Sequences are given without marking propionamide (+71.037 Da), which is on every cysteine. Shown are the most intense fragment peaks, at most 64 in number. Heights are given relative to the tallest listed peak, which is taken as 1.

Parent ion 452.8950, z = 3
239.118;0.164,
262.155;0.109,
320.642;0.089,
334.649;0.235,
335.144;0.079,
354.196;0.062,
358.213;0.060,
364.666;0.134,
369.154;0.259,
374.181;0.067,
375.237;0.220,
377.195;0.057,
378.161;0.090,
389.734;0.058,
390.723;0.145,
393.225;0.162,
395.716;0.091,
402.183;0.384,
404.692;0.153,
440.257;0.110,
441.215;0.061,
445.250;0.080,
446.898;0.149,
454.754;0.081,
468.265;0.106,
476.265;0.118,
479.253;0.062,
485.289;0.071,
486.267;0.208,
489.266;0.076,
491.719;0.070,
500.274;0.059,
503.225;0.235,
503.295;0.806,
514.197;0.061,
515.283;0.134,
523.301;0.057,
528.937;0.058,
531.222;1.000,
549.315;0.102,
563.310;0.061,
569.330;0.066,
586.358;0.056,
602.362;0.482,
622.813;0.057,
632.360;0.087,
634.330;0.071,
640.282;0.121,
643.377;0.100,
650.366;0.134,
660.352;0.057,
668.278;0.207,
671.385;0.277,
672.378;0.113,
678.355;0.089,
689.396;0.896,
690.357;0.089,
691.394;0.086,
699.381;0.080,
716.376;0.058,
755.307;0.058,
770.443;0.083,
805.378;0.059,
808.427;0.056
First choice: QQYE(-h2o)HSVQISR (confidence 80%)
Observed mass: 1355.663 Da
Ion assignments: y(2) 262.155; y(3) 375.237; y(4) 503.295; y(5) 602.362; y(6) 689.396; b(4) 531.222; b(5) 668.278; b(5)(2+) 334.649; b(6) 755.307; b(6)(2+) 378.161; b(8)(2+) 491.719; y(3)-NH3 358.213; y(4)-H2O 485.289; y(4)-NH3 486.267; y(6)-H2O 671.385; y(6)-NH3 672.378; y(7)-H2O 808.427; b(2)-H2O 239.118; b(3)-H2O 402.183; b(4)-NH3 514.197; b(6)-H2O(2+) 369.154; a(4) 503.225; a(5) 640.282; precursor-H2O(3+) 446.898

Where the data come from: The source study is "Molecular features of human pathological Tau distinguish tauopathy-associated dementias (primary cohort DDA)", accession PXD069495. The sample was prepared from Homo sapiens. Sample details: material: cerebral cortex; clinical group: chronic traumatic encephalopathy; extract: sarkosyl-insoluble fraction. Proteolysis was carried out with trypsin. Data acquired on timsTOF Pro.